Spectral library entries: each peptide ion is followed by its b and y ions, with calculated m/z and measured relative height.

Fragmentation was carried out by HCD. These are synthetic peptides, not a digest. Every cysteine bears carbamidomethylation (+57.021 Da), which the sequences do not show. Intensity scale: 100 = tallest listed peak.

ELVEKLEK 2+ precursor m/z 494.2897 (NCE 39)
147.1128 = 100 = y(1)
243.1339 = 86 = b(2)
276.1554 = 58 = y(2)
373.2263 = 20 = y(6)(2+)
389.2395 = 97 = y(3)
429.7684 = 6 = y(7)(2+)
517.3344 = 74 = y(4)
599.3399 = 27 = b(5)
646.3770 = 90 = y(5)
712.4240 = 15 = b(6)
745.4454 = 82 = y(6)
858.5295 = 4 = y(7)

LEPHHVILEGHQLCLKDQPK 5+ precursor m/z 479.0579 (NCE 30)
147.1128 = 15 = y(1)
243.1339 = 100 = b(2)
244.1656 = 54 = y(2)
308.1767 = 2 = y(5)(2+)
357.1901 = 4 = b(6)(2+)
364.7187 = 3 = y(6)(2+)
372.2242 = 15 = y(3)
413.7321 = 10 = b(7)(2+)
422.8923 = 25 = y(10)(3+)
441.8994 = 48 = y(11)(3+)
444.7340 = 6 = y(7)(2+)
477.2456 = 3 = b(4)
484.9136 = 10 = y(12)(3+)
487.2511 = 29 = y(4)
501.2761 = 14 = y(8)(2+)
522.6083 = 31 = y(13)(3+)
555.2839 = 2 = b(14)(3+)
560.3030 = 14 = y(14)(3+)
565.3054 = 27 = y(9)(2+)
593.3258 = 13 = y(15)(3+)
614.3045 = 4 = b(5)
615.3461 = 24 = y(5)
631.8356 = 4 = b(11)(2+)
633.8348 = 26 = y(10)(2+)
639.0121 = 92 = y(16)(3+)
662.3455 = 56 = y(11)(2+)
684.6984 = 20 = y(17)(3+)
713.3729 = 6 = b(6)
726.8668 = 54 = y(12)(2+)
728.4301 = 11 = y(6)
783.4089 = 67 = y(13)(2+)
826.4570 = 6 = b(7)
832.4223 = 6 = b(14)(2+)
839.9509 = 29 = y(14)(2+)
888.4608 = 17 = y(7)
889.4851 = 16 = y(15)(2+)
1001.5448 = 14 = y(8)
1129.6034 = 7 = y(9)
1323.6838 = 2 = y(11)

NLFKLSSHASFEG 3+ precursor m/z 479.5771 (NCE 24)
205.0819 = 4 = y(2)
228.1343 = 37 = b(2)
375.2027 = 14 = b(3)
464.2560 = 13 = b(8)(2+)
499.7745 = 26 = b(9)(2+)
543.2905 = 54 = b(10)(2+)
605.2986 = 23 = y(11)(2+)
616.8248 = 47 = b(11)(2+)
681.3461 = 100 = b(12)(2+)

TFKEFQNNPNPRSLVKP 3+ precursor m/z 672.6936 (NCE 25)
116.0706 = 51 = y(1)
244.1656 = 10 = y(2)
249.1234 = 4 = b(2)
504.3035 = 5 = y(9)(2+)
506.2609 = 4 = b(4)
682.3757 = 4 = y(12)(2+)
755.9099 = 10 = y(13)(2+)
820.4312 = 19 = y(14)(2+)
837.4233 = 12 = b(14)(2+)
884.4786 = 14 = y(15)(2+)
886.9576 = 63 = b(15)(2+)
951.0051 = 100 = b(16)(2+)
1009.4738 = 5 = b(8)

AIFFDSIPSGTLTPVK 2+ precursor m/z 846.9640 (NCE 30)
147.1128 = 6 = y(1)
185.1284 = 17 = b(2)
332.1969 = 14 = b(3)
343.2340 = 13 = y(3)
444.2816 = 4 = y(4)
681.3243 = 7 = b(6)
899.5197 = 100 = y(9)
1012.6037 = 6 = y(10)
1099.6357 = 9 = y(11)
1214.6627 = 15 = y(12)
1361.7311 = 10 = y(13)
1508.7996 = 5 = y(14)

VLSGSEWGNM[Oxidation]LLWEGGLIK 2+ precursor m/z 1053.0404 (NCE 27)
147.1128 = 14 = y(1)
213.1598 = 20 = b(2)
260.1969 = 17 = y(2)
300.1918 = 6 = b(3)
357.2133 = 4 = b(4)
373.2809 = 6 = y(3)
430.3024 = 11 = y(4)
444.2453 = 6 = b(5)
487.3239 = 59 = y(5)
573.2878 = 19 = b(6)
616.3665 = 59 = y(6)
759.3672 = 22 = b(7)
766.9001 = 19 = y(13)(2+)
802.4457 = 100 = y(7)
816.3887 = 7 = b(8)
831.4214 = 4 = y(14)(2+)
874.9374 = 3 = y(15)(2+)
903.4482 = 5 = y(16)(2+)
915.5298 = 43 = y(8)
930.4316 = 7 = b(9)
946.9642 = 25 = y(17)(2+)
1003.5062 = 6 = y(18)(2+)
1028.6139 = 28 = y(9)
1077.4669 = 9 = b(10)
1175.6493 = 16 = y(10)
1190.5510 = 10 = b(11)
1289.6923 = 21 = y(11)
1303.6351 = 13 = b(12)
1346.7137 = 85 = y(12)
1489.7144 = 6 = b(13)
1532.7930 = 44 = y(13)
1618.7570 = 3 = b(14)
1661.8356 = 9 = y(14)
1748.8677 = 5 = y(15)
1805.8890 = 3 = y(16)
1892.9211 = 6 = y(17)

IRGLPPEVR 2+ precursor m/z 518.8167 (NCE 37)
175.1190 = 67 = y(1)
269.1790 = 28 = b(5)(2+)
270.1924 = 11 = b(2)
274.1874 = 100 = y(2)
299.1714 = 6 = y(5)(2+)
317.7054 = 5 = b(6)(2+)
327.2139 = 4 = b(3)
382.2267 = 2 = b(7)(2+)
440.2980 = 22 = b(4)
462.2747 = 8 = y(8)(2+)
500.2827 = 7 = y(4)
537.3508 = 2 = b(5)
597.3355 = 41 = y(5)
634.4035 = 2 = b(6)
710.4196 = 5 = y(6)
763.4461 = 71 = b(7)
767.4410 = 42 = y(7)
862.5145 = 7 = b(8)

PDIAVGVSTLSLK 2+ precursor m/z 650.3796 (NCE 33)
147.1128 = 6 = y(1)
213.0870 = 100 = b(2)
260.1969 = 4 = y(2)
326.1711 = 57 = b(3)
347.2289 = 13 = y(3)
397.2082 = 53 = b(4)
460.3130 = 6 = y(4)
496.2766 = 9 = b(5)
553.2980 = 3 = b(6)
561.3607 = 5 = y(5)
648.3926 = 16 = y(6)
652.3665 = 1 = b(7)
747.4611 = 8 = y(7)
804.4825 = 70 = y(8)
840.4462 = 1 = b(9)
903.5510 = 37 = y(9)
974.5881 = 34 = y(10)
1087.6721 = 12 = y(11)
1202.6991 = 9 = y(12)

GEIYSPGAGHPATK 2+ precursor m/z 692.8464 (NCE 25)
147.1128 = 1 = y(1)
187.0713 = 9 = b(2)
248.1605 = 3 = y(2)
300.1554 = 32 = b(3)
319.1976 = 1 = y(3)
416.2504 = 20 = y(4)
418.2247 = 19 = y(9)(2+)
461.7407 = 15 = y(10)(2+)
463.2187 = 9 = b(4)
543.2723 = 17 = y(11)(2+)
550.2507 = 18 = b(5)
553.3093 = 2 = y(5)
599.8144 = 13 = y(12)(2+)
610.3307 = 7 = y(6)
647.3035 = 1 = b(6)
681.3679 = 2 = y(7)
738.3893 = 9 = y(8)
775.3621 = 2 = b(8)
835.4421 = 100 = y(9)
922.4741 = 49 = y(10)
969.4424 = 11 = b(10)
1066.4952 = 1 = b(11)
1085.5375 = 29 = y(11)
1137.5323 = 1 = b(12)
1198.6215 = 3 = y(12)
1238.5801 = 2 = b(13)

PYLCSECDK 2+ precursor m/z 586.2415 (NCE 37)
147.1128 = 25 = y(1)
261.1234 = 100 = b(2)
262.1397 = 19 = y(2)
374.2074 = 14 = b(3)
399.6415 = 1 = y(6)(2+)
422.1704 = 76 = y(3)
534.2381 = 5 = b(4)
551.2130 = 25 = y(4)
638.2450 = 63 = y(5)
798.2757 = 92 = y(6)
911.3597 = 91 = y(7)
1074.4231 = 53 = y(8)

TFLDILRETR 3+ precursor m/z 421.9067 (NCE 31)
175.1190 = 5 = y(1)
249.1234 = 6 = b(2)
276.1666 = 9 = y(2)
281.1588 = 1 = y(4)(2+)
337.7008 = 2 = y(5)(2+)
394.2429 = 40 = y(6)(2+)
405.2092 = 2 = y(3)
451.7563 = 23 = y(7)(2+)
508.2984 = 100 = y(8)(2+)
581.8326 = 30 = y(9)(2+)
674.3944 = 1 = y(5)
859.5036 = 2 = b(7)
902.5054 = 1 = y(7)
988.5462 = 1 = b(8)

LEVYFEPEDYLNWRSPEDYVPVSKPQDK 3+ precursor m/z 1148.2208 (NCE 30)
243.1339 = 88 = b(2)
262.1397 = 2 = y(2)
342.2024 = 52 = b(3)
390.1983 = 6 = y(3)
449.7533 = 6 = y(8)(2+)
487.2511 = 50 = y(4)
499.2875 = 1 = y(9)(2+)
505.2657 = 11 = b(4)
615.3461 = 6 = y(5)
652.3341 = 9 = b(5)
702.3781 = 10 = y(6)
751.3803 = 1 = y(13)(2+)
781.3767 = 9 = b(6)
872.9468 = 4 = y(15)(2+)
898.4993 = 45 = y(8)
965.9865 = 4 = y(16)(2+)
997.5677 = 4 = y(9)
1023.0080 = 6 = y(17)(2+)
1079.5500 = 4 = y(18)(2+)
1160.6310 = 11 = y(10)
1161.0817 = 13 = y(19)(2+)
1218.5951 = 6 = y(20)(2+)
1275.6580 = 2 = y(11)
1283.1165 = 2 = y(21)(2+)
1331.6428 = 100 = y(22)(2+)
1396.1641 = 28 = y(23)(2+)
1469.6984 = 35 = y(24)(2+)
1478.7056 = 2 = b(24)(2+)
1501.7533 = 2 = y(13)
1551.2300 = 17 = y(25)(2+)
1588.7853 = 1 = y(14)
1600.7642 = 6 = y(26)(2+)

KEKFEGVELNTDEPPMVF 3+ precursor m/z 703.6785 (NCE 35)
166.0863 = 100 = y(1)
258.1448 = 3 = b(2)
265.1547 = 27 = y(2)
386.2398 = 3 = b(3)
474.2453 = 2 = b(8)(2+)
493.2479 = 2 = y(4)
530.7873 = 2 = b(9)(2+)
533.3082 = 1 = b(4)
587.8088 = 5 = b(10)(2+)
590.3007 = 7 = y(5)
638.3326 = 4 = b(11)(2+)
662.3508 = 3 = b(5)
695.8461 = 24 = b(12)(2+)
719.3723 = 2 = b(6)
760.3674 = 35 = b(13)(2+)
808.8937 = 10 = b(14)(2+)
818.4407 = 6 = b(7)
857.4202 = 3 = b(15)(2+)
922.9404 = 4 = b(16)(2+)
926.4453 = 4 = y(16)(2+)
947.4833 = 3 = b(8)
1060.5674 = 3 = b(9)
1174.6102 = 1 = b(10)